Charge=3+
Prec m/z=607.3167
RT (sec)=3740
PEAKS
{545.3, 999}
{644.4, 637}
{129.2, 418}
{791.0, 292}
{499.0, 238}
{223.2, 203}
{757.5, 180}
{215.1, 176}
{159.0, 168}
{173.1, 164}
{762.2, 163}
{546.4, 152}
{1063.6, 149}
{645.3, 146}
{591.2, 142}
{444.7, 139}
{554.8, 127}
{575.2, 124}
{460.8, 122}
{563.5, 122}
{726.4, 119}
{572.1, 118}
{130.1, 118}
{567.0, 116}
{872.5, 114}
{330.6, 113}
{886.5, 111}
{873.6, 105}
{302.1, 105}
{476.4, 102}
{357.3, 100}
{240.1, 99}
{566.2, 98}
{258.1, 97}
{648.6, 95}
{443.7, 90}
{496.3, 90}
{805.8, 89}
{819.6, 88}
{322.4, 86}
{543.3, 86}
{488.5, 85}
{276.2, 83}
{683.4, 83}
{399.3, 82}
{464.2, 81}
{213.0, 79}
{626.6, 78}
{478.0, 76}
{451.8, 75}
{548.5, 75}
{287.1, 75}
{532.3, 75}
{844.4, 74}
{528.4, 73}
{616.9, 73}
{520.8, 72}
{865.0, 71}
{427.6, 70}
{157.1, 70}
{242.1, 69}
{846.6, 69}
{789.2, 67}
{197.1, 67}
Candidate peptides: {"FKTVDGNWDLVGNNLK": "near certain"}
Mods: none; Molecular formula: C82H126N22O25; Precursor error: +1.0 ppm; Matched intensity: 42%; Bonds covered: 7 of 15; Protein: Catalase (katA, A0A1S1NVM4); Position in protein: 122-137; Species: Methylorubrum extorquens
Fragment annotation:
129.2 y1-H2O
159.0 immonium W
242.1 y2-H2O
258.1 b2-H2O
276.2 b2
357.3 y3-NH3
476.4 b4
520.8 y9-H2O++
532.3 b9++
545.3 y5
546.4 y5 isotope
591.2 b5
644.4 y6
645.3 y6 isotope
757.5 y7
872.5 y8
1063.6 b9

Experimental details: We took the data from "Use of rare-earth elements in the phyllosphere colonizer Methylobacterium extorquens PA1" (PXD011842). The sample analysed here came from Methylorubrum extorquens PA1. Digest: trypsin. Acquisition details: instrument Orbitrap Fusion, fragmentation HCD. The fragment scans are low resolution (about ±0.5 m/z).